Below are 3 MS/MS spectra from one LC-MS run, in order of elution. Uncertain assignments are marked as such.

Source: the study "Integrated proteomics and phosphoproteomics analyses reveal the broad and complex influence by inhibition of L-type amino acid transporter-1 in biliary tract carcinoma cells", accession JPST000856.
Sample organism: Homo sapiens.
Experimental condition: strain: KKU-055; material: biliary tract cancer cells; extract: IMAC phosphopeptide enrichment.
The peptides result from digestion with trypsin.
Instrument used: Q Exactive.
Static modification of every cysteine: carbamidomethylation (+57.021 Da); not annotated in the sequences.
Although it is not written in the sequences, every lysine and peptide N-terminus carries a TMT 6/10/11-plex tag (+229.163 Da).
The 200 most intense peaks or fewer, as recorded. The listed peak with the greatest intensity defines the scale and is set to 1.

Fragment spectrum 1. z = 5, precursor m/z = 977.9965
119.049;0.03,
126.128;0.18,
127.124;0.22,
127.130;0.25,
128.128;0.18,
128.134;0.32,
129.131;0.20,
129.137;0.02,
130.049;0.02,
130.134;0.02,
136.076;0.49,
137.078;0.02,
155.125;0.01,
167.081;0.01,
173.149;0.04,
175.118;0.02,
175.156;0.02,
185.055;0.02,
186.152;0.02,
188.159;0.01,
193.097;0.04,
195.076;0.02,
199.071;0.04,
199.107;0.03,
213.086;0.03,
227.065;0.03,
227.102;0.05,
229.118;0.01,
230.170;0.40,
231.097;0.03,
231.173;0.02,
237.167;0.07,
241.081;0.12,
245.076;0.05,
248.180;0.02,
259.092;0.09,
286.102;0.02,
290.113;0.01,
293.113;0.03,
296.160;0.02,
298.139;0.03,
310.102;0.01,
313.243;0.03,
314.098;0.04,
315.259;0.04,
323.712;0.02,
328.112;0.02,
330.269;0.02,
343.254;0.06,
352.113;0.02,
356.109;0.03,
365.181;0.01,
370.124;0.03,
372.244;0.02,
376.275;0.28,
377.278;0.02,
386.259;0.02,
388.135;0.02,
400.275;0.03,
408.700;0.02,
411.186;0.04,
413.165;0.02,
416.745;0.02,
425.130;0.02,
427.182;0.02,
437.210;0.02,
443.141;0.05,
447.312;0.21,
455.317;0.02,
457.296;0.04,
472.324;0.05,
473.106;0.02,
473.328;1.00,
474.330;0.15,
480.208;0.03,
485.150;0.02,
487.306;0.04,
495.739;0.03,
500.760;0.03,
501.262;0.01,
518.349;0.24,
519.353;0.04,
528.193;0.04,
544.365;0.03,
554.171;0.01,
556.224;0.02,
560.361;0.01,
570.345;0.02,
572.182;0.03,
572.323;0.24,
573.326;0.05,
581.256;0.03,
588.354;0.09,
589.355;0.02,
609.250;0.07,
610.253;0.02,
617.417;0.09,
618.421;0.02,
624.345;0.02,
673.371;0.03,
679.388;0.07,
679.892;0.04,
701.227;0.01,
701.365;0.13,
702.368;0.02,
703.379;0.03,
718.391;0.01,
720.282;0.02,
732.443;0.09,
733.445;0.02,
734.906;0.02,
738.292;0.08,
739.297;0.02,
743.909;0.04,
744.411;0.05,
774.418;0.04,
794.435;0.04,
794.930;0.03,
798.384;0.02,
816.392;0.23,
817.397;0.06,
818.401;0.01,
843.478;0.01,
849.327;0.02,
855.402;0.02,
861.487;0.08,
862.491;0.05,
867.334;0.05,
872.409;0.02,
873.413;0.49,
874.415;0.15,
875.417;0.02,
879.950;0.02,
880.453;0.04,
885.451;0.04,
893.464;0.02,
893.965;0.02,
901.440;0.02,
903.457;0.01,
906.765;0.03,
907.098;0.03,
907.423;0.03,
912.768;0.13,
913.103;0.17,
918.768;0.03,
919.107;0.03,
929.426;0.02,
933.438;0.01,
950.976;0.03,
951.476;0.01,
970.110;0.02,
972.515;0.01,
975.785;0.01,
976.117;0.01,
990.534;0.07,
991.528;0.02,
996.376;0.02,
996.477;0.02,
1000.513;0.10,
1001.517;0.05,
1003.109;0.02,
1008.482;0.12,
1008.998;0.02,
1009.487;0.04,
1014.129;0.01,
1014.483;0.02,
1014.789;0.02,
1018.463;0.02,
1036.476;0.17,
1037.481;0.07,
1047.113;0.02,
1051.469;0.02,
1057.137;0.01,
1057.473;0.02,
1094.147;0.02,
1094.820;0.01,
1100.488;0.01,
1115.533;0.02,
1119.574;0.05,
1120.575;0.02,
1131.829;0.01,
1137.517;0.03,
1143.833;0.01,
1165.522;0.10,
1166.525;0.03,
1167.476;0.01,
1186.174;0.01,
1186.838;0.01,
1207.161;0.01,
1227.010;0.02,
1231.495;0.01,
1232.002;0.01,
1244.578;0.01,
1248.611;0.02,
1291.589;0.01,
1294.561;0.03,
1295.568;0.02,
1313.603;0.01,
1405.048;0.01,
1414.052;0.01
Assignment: LGGDEDGYEEEEDENS(ph)RQS(ph)EDDDS(ph)ETEKPEADDPK [70%]; else LGGDEDGYEEEEDENS(ph)RQS(ph)EDDDSET(ph)EKPEADDPK [10%]; else anything else [20%]
The fragments leave the site open.
What each peak is, taking the likeliest candidate: 376.28 y1, 473.33 y2, 237.17 y2^2, 588.35 y3, 703.38 y4, 774.42 y5, 903.46 y6, 1000.51 y7, 500.76 y7^2, 679.39 y8^2, 743.91 y9^2, 794.44 y10^2, 343.25 b1, 400.28 b2, 457.30 b3, 572.32 b4, 701.37 b5, 816.39 b6, 873.41 b7, 1036.48 b8, 1165.52 b9, 1294.56 b10, 455.32 y2-H2O, 570.35 y3-H2O, 885.45 y6-H2O, 734.91 y9-H2O^2, 893.46 y12-H3PO4^2, 950.98 y13-H3PO4^2, 798.38 b6-H2O, 855.40 b7-H2O, 1018.46 b8-H2O, 315.26 a1, 673.37 a5, 1008.48 a8, 1137.52 a9, 199.11 int. PE-CO, 213.09 int. DP, 227.07 int. DE-H2O, 227.10 int. PE, 231.10 int. ET, 241.08 int. EE-H2O, 245.08 int. DE, 259.09 int. EE, 293.11 int. YE, 298.14 int. PEA, 328.11 int. DDP, 370.12 int. EEE-H2O, 388.14 int. EEE, 413.17 int. PEAD, 487.31 int. EK, 528.19 int. PEADD, 136.08 imm. Y, 230.17 cleaved tag, 126.13 reporter ion, 127.12 reporter ion, 127.13 reporter ion, 128.13 reporter ion, 128.13 reporter ion, 129.13 reporter ion, 129.14 reporter ion, 130.13 reporter ion, 137.08 imm. Y M+1, 231.17 cleaved tag M+1, 377.28 y1 M+1, 474.33 y2 M+1, 501.26 y7^2 M+1, 573.33 b4 M+1, 589.36 y3 M+1, 679.89 y8^2 M+1, 702.37 b5 M+1, 744.41 y9^2 M+1, 817.40 b6 M+1, 818.40 b6 M+2, 874.42 b7 M+1, 875.42 b7 M+2, 893.97 y12-H3PO4^2 M+1, 951.48 y13-H3PO4^2 M+1, 1001.52 y7 M+1, 1009.49 a8 M+1, 1037.48 b8 M+1, 1166.53 b9 M+1, 1295.57 b10 M+1

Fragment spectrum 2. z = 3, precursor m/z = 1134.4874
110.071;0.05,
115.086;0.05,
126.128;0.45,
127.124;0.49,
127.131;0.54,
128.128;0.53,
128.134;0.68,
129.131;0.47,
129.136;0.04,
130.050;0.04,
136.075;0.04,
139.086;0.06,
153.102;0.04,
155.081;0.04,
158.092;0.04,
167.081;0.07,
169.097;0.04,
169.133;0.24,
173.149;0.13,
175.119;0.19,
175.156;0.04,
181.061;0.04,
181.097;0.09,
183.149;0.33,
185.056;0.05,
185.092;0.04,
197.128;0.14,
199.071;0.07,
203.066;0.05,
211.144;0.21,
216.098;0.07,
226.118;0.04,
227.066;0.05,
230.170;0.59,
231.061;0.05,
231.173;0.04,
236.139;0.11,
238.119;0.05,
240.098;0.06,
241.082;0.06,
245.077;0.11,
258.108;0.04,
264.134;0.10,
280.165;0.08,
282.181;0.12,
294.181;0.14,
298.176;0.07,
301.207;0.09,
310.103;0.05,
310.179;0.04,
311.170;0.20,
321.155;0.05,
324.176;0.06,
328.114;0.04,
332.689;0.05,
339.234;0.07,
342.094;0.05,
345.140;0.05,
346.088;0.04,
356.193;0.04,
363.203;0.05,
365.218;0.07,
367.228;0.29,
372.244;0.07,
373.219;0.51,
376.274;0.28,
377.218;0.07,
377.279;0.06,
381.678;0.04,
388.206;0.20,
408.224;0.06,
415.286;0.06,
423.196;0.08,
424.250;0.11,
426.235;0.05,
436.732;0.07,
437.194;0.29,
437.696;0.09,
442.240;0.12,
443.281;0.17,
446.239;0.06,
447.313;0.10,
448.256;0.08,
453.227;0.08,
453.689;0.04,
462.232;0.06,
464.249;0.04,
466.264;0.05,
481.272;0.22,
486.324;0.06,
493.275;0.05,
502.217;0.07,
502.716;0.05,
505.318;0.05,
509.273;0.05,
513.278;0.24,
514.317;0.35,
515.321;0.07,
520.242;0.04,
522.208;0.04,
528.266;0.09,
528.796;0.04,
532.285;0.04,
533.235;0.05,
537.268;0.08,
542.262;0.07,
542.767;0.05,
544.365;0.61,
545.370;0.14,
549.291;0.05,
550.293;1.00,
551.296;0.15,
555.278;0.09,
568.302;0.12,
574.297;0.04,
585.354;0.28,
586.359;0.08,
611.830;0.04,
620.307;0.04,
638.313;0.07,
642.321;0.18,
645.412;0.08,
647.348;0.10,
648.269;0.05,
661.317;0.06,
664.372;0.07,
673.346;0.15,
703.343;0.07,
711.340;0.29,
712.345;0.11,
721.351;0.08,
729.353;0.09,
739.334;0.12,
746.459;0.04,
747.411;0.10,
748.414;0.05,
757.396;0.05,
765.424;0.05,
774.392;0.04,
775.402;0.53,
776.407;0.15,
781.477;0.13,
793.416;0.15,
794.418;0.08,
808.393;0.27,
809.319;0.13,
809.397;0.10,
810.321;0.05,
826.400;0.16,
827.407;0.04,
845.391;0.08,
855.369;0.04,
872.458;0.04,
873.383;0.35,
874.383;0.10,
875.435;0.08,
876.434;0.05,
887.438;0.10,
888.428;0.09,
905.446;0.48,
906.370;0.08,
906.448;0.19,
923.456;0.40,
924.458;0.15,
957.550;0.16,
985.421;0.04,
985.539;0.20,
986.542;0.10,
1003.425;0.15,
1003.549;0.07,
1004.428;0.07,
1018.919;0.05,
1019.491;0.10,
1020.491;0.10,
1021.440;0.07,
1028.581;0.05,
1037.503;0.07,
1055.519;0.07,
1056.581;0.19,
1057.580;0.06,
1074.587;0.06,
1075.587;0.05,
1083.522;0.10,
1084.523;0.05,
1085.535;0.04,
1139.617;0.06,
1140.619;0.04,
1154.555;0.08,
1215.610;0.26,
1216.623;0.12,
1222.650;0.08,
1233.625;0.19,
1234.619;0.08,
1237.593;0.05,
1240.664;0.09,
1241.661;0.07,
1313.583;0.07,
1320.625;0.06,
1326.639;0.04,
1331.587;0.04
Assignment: HGGS(ph)PQPLATT(ph)PLS(ph)QEPVNPPSEAS(ph)PTR [60%]; else HGGS(ph)PQPLAT(ph)T(ph)PLSQEPVNPPSEAS(ph)PTR [30%]; else HGGS(ph)PQPLAT(ph)TPLS(ph)QEPVNPPSEAS(ph)PTR [10%]
The fragments leave the site open.
Protein: Serine/arginine repetitive matrix protein 2 (SRRM2, Q9UQ35)
What each peak is, taking the likeliest candidate: 175.12 y1, 373.22 y3, 1021.44 y9, 1331.59 y12, 367.23 b1, 424.25 b2, 481.27 b3, 648.27 b4, 873.38 b6, 437.19 b6^2, 1083.52 b8, 542.26 b8^2, 1154.56 b9, 158.09 y1-NH3, 356.19 y3-NH3, 442.24 y4-H3PO4, 522.21 y4-H2O, 513.28 y5-H3PO4, 642.32 y6-H3PO4, 729.35 y7-H3PO4, 809.32 y7-H2O, 826.40 y8-H3PO4, 906.37 y8-H2O, 453.69 y8-H2O^2, 923.46 y9-H3PO4, 1003.43 y9-H2O, 462.23 y9-H3PO4^2, 502.22 y9-H2O^2, 1037.50 y10-H3PO4, 1233.63 y12-H3PO4, 1313.58 y12-H2O, 550.29 b4-H3PO4, 647.35 b5-H3PO4, 324.18 b5-H3PO4^2, 775.40 b6-H3PO4, 855.37 b6-H2O, 388.21 b6-H3PO4^2, 872.46 b7-H3PO4, 436.73 b7-H3PO4^2, 985.54 b8-H3PO4, 493.28 b8-H3PO4^2, 1056.58 b9-H3PO4, 528.80 b9-H3PO4^2, 1237.59 b10-H2O, 339.23 a1, 845.39 a6, 1055.52 a8, 167.08 int. PS-H2O, 169.13 int. PV-CO, 183.15 int. PL-CO, 185.09 int. PS, 197.13 int. PV, 211.14 int. PL, 226.12 int. PQ, 240.10 int. QE-H2O, 258.11 int. QE, 282.18 int. PLA, 311.17 int. PVN, 408.22 int. PVNP, 110.07 imm. H, 230.17 cleaved tag, 126.13 reporter ion, 127.12 reporter ion, 127.13 reporter ion, 128.13 reporter ion, 128.13 reporter ion, 129.13 reporter ion, 129.14 reporter ion, 231.17 cleaved tag M+1, 437.70 b6^2 M+1, 502.72 y9-H2O^2 M+1, 542.77 b8^2 M+1, 551.30 b4-H3PO4 M+1, 776.41 b6-H3PO4 M+1, 810.32 y7-H2O M+1, 827.41 y8-H3PO4 M+1, 874.38 b6 M+1, 924.46 y9-H3PO4 M+1, 986.54 b8-H3PO4 M+1, 1004.43 y9-H2O M+1, 1057.58 b9-H3PO4 M+1, 1084.52 b8 M+1, 1085.54 b8 M+2, 1234.62 y12-H3PO4 M+1

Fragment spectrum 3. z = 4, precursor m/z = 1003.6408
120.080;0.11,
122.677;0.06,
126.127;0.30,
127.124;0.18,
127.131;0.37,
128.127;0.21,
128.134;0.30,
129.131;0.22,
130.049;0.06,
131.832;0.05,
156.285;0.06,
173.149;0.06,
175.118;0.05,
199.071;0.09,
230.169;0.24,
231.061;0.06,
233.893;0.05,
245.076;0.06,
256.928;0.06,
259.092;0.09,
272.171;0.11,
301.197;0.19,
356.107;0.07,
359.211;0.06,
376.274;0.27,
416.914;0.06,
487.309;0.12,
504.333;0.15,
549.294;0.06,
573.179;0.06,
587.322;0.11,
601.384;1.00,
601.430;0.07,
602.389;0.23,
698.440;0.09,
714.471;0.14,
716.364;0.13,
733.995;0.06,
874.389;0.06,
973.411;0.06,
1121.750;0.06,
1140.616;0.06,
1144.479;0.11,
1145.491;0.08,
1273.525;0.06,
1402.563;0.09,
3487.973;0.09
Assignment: EVEEDS(ph)EDEEMS(ph)EDEEDDS(ph)SGEEVVIPQK [30%]; else EVEEDS(ph)EDEEMS(ph)EDEEDDSS(ph)GEEVVIPQK [30%]; else EVEEDS(ph)EDEEMSEDEEDDS(ph)S(ph)GEEVVIPQK [25%]; else anything else [15%]
The fragments leave the site open.
Protein: Nucleolin (NCL, P19338)
What each peak is, taking the likeliest candidate: 376.27 y1, 504.33 y2, 601.38 y3, 301.20 y3^2, 714.47 y4, 359.21 b1, 587.32 b3, 716.36 b4, 487.31 y2-NH3, 1144.48 b8-H3PO4, 1273.53 b9-H3PO4, 1402.56 b10-H3PO4, 231.06 int. DD, 245.08 int. ED, 259.09 int. EE, 230.17 cleaved tag, 126.13 reporter ion, 127.12 reporter ion, 127.13 reporter ion, 128.13 reporter ion, 128.13 reporter ion, 129.13 reporter ion, 602.39 y3 M+1, 1145.49 b8-H3PO4 M+1